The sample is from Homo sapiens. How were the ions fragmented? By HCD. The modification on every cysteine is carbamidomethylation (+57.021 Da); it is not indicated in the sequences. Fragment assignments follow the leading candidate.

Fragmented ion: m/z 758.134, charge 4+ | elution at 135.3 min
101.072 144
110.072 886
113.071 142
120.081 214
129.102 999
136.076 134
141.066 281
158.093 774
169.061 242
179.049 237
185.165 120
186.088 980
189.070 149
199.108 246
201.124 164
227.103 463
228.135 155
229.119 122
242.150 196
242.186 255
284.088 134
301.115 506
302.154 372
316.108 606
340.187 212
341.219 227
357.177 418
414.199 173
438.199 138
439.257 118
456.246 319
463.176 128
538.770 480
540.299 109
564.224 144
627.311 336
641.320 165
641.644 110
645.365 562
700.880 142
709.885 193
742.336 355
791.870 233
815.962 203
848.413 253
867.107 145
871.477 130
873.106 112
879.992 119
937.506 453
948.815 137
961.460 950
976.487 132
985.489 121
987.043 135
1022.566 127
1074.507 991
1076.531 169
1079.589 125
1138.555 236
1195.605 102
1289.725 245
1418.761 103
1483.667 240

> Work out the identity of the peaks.
  101.072 imm Q
  110.072 imm H
  120.081 imm F
  136.076 imm Y
  158.093 a2
  169.061 b2-NH3
  179.049 y1
  186.088 b2
  199.108 PE-CO internal
  201.124 VT internal
  227.103 PE internal
  228.135 QV internal
  229.119 DL internal
  242.150 LQ internal
  242.186 LK internal
  284.088 b3-NH3
  301.115 b3
  316.108 y2
  340.187 PEL internal
  341.219 LQV internal
  357.177 DLQ internal
  414.199 b4
  439.257 PELV internal
  456.246 DLQV internal
  463.176 y3
  538.770 y9++
  564.224 y4
  641.320 b6
  742.336 y12++
  791.870 y13++
  848.413 y14++
  948.815 y24+++
  961.460 y16++
  1074.507 y18++
  1076.531 y9
  1138.555 y19++
  1483.667 y12

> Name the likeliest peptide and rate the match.
1. NADLQVLKPEPELVYEDLRGSVTFHC (prob. 99%)

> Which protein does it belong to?
Polymeric immunoglobulin receptor (PIGR, P01833), residues 232 to 257.

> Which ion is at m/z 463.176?
The ion y3 accounts for m/z 463.176: the last 3 residues (FHC), charge 1+.

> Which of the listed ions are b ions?
b2, b3, b4 and b6.